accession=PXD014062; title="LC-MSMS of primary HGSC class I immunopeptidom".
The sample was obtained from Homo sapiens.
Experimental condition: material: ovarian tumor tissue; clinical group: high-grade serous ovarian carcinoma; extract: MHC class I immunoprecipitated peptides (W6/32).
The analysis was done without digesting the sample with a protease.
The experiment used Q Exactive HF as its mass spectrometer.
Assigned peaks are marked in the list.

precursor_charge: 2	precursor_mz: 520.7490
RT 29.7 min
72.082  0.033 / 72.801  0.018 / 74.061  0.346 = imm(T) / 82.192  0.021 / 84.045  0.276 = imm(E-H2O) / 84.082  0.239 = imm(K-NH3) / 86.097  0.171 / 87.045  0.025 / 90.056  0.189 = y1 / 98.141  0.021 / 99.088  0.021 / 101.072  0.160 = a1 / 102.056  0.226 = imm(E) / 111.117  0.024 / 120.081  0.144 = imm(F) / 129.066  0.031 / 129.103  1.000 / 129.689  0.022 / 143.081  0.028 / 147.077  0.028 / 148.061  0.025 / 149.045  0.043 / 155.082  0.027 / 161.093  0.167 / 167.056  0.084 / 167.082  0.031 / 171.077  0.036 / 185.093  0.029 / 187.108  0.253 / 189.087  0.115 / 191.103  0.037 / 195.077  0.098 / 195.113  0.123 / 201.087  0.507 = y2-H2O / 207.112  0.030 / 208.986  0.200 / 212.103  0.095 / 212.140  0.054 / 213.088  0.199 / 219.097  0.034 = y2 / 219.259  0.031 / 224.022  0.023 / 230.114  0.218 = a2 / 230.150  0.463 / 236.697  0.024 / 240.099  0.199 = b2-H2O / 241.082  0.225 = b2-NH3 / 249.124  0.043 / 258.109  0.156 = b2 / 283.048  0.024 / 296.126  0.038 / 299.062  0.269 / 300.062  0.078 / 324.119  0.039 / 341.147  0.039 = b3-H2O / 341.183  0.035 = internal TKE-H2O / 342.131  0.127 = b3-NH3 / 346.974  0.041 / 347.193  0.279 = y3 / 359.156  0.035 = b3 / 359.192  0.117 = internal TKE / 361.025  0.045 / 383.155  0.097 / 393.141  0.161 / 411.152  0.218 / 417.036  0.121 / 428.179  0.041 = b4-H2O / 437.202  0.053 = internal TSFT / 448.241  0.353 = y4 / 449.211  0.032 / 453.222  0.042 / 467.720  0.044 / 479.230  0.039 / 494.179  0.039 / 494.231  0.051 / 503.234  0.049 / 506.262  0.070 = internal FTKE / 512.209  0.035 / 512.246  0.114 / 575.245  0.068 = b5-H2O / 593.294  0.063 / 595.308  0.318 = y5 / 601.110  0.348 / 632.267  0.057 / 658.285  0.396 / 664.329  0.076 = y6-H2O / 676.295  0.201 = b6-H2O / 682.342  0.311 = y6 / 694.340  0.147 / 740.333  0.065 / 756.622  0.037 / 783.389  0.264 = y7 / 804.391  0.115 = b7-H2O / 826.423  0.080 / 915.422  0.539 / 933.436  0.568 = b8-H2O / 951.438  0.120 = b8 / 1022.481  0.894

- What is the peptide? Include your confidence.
  #1 QETSFTKEA (confident, 99%)

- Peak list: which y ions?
  y1, y2, y3, y4, y5, y6 and y7.